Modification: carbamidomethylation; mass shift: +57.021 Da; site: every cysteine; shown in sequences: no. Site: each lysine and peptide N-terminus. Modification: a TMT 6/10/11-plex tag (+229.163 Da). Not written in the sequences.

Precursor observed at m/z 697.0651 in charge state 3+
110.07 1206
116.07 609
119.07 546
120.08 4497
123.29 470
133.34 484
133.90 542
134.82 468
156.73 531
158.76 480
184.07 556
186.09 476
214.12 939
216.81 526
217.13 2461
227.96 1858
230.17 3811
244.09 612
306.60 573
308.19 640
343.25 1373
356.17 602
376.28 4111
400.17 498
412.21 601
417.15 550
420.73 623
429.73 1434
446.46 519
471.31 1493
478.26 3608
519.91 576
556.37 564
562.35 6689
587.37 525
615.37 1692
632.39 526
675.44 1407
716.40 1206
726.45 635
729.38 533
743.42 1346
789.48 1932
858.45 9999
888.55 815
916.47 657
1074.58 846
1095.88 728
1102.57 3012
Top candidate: LQGSQDPFVVNIWK (99%)
Backbone bonds with an ion: 11 of 13 | Measured neutral mass: 2088.173 Da | Termini: one end was not made by the enzyme | Residues the ladder does not order: G3-S4, P7-F8
Identified fragments: y1 (376.28), y2 (562.35), y3 (675.44), y4 (789.48), y5 (888.55), b1 (343.25), b2 (471.31), b4 (615.37), b5 (743.42), b6 (858.45), b8 (1102.57), a4 (587.37), a8 (1074.58), int. QG (186.09), int. VN (214.12), int. QD (244.09), imm(F) (120.08), cleaved tag (230.17)

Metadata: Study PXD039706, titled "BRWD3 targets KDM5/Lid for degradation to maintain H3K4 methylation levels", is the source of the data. The specimen is from Drosophila melanogaster. Sample details: material: embryos; time: 18-24 h after egg laying; extract: anti-HA immunoprecipitation; mixed conditions: BRWD3-HA IP and Oregon-R control IP, 3 replicates each. Digestion was done with trypsin. Fragmentation by HCD; spectra measured on Orbitrap Fusion.